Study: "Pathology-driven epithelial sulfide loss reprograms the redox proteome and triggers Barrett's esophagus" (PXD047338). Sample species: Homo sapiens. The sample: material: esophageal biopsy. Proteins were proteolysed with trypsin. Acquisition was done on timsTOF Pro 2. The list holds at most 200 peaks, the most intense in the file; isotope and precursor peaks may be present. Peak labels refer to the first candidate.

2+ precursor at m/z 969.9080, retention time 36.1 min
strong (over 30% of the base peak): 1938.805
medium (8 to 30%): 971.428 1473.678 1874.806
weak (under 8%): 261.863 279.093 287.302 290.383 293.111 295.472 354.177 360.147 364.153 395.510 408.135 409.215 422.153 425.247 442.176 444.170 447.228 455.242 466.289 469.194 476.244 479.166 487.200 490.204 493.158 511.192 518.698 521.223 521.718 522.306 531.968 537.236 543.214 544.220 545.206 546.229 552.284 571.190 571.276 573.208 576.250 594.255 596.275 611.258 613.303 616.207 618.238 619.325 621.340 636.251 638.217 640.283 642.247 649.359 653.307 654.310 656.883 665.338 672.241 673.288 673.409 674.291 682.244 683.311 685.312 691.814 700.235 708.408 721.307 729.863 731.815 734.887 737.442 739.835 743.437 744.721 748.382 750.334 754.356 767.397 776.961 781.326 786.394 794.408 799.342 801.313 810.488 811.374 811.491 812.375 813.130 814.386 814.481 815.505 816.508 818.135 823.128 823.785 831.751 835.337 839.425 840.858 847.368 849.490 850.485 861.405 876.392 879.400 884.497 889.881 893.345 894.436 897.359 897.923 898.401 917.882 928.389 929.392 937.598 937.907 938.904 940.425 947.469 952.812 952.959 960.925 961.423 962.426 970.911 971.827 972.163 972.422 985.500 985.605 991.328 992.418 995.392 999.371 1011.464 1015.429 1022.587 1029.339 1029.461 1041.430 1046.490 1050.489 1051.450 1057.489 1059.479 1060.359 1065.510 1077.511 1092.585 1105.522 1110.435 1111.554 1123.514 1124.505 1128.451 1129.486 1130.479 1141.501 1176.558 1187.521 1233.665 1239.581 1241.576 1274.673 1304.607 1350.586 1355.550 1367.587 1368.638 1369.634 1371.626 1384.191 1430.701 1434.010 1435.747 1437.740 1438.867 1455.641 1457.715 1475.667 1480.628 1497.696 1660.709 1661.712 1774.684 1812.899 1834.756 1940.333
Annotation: 683.31 y5, 754.36 y6 +A, 811.37 y7 +G, 940.43 y8 +E, 1011.46 y9 +A, 1239.58 y11 +VE, 1660.71 y14 +YEE, 279.09 b2 +YD, 571.19 b4 +YE, 700.24 b5 +E, 999.37 b8 +VEA, 1128.45 b9 +E, 1304.61 y12-CH4SO, 1350.59 y12-H2O, 682.24 b5-H2O, 1110.44 b9-H2O, 1480.63 b13-H2O, 1774.68 b15-H2O, 937.91 precursor-CH4SO²⁺, 1938.81 precursor, 812.38 y7 M+1, 1661.71 y14 M+1
Best match: YDYEEVEAEGANKM(ox)M(ox)K (fairly confident)
Theoretical neutral mass: 1937.8023 Da; Cleavages seen: 8 of 15; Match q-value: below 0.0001; From protein: Phosphoglucomutase-1 (PGM1, P36871); Protein positions: 428-443; Protein's organism: Homo sapiens; Precursor neutral mass: 1937.801 Da; Residues whose order the peaks leave open: Y1-D2, Y3-E4, V6-E7, N12-K16